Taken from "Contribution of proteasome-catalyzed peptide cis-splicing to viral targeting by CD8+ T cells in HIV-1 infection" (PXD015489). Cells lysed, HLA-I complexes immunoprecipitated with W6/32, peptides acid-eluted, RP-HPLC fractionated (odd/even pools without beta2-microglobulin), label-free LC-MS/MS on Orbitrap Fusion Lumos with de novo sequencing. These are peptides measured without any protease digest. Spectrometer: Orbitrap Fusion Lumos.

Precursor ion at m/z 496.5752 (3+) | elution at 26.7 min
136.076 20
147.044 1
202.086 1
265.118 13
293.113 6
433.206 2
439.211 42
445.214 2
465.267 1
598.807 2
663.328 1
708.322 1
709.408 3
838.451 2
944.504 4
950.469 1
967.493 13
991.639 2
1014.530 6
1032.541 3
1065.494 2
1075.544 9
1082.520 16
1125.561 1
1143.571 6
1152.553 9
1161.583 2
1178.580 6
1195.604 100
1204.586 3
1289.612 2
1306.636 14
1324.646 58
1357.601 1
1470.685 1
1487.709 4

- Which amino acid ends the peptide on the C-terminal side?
  Residue: tyrosine (Y).

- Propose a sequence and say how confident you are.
  YELDEESRRKY (secure, 99%)

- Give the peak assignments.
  {"709.408": "y_5", "838.451": "y_6", "967.493": "y_7", "1082.520": "y_8", "1195.604": "y_9", "1324.646": "y_10", "293.113": "b_2", "1306.636": "b_10", "950.469": "y_7-NH3", "1065.494": "y_8-NH3", "1178.580": "y_9-NH3", "1289.612": "b_10-NH3", "265.118": "a_2", "1487.709": "precursor", "136.076": "imm Y"}

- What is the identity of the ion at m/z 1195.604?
  The ion y_9 accounts for m/z 1195.604: the last 9 residues (LDEESRRKY), charge 1+.